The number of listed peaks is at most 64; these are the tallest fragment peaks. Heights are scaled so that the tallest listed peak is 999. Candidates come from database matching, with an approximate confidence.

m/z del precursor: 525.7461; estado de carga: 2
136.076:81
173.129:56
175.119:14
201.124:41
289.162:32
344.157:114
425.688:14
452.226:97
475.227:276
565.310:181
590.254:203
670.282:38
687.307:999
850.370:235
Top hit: SLYPDGEGGR
Probability: 0.99
Molecular formula: C44H67N13O17
Organism: Homo sapiens
Termini: one end was not made by the enzyme
Order not shown by the fragments: S1-L2, G6-E7
Peak identities:
y1: 175.119
y3: 289.162
y5: 475.227
y6: 590.254
y7: 687.307
y7^2+: 344.157
y8: 850.370
y8^2+: 425.688
b2: 201.124
y7-NH3: 670.282
a2: 173.129
Y immonium: 136.076

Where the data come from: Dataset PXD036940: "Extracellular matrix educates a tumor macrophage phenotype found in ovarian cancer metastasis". Biological source: Homo sapiens. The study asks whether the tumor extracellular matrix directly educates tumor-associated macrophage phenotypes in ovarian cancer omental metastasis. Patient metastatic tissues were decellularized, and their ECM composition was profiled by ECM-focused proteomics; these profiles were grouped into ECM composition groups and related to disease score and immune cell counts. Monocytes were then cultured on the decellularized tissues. Sample details: clinical group: ovarian cancer metastasis; extract: ECM enrichment, urea solubilization, trypsin digest. Proteins were digested with trypsin. The spectra were recorded on Q Exactive.